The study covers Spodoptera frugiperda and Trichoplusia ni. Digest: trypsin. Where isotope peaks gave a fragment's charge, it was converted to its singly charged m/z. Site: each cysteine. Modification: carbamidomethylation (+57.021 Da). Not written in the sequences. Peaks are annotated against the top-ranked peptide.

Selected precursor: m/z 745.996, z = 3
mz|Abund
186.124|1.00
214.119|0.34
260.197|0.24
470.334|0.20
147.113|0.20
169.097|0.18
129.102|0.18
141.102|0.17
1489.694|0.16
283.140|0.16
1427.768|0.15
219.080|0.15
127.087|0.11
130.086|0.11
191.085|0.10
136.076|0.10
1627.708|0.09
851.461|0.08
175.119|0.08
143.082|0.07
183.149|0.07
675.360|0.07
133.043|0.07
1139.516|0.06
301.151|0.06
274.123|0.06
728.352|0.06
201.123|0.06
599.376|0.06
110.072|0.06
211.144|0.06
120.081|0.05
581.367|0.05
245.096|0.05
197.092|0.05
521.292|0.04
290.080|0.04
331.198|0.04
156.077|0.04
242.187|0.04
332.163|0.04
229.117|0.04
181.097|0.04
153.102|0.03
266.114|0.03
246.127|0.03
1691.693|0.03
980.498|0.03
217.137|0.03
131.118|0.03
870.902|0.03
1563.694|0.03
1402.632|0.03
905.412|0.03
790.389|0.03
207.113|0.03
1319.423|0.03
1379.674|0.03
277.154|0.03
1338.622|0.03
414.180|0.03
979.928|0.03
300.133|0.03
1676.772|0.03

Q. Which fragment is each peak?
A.
mz,ion
186.12,a2+
214.12,b2+
260.20,y2+
470.33,y4+
147.11,y1+
129.10,y1-H2O+
283.14,b3-H2O+
219.08,internal SM
130.09,y1-NH3+
191.09,internal SM-CO
1627.71,y13-CH4SO+
851.46,y7+
183.15,internal PI-CO
133.04,imm. C(cam)
301.15,b3+
274.12,internal LC
599.38,y5+
110.07,imm. H
211.14,internal PI
581.37,y5-H2O+
197.09,b2-NH3+
290.08,internal CE
242.19,y2-H2O+
332.16,internal SML
246.13,internal LC-CO
1691.69,y13+
980.50,y8+
1402.63,y11+
414.18,b4-H2O+

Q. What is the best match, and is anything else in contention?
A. NVSMLCEM[Oxidation]M[Oxidation]QEHDEPILK 0.99

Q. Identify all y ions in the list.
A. y1, y2, y4, y5, y7, y8, y11 and y13.

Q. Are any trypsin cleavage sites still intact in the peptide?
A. The peptide contains none.

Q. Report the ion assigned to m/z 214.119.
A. The ion b2+ gives the peak at m/z 214.119; it corresponds to the first 2 residues (NV), charge 1+.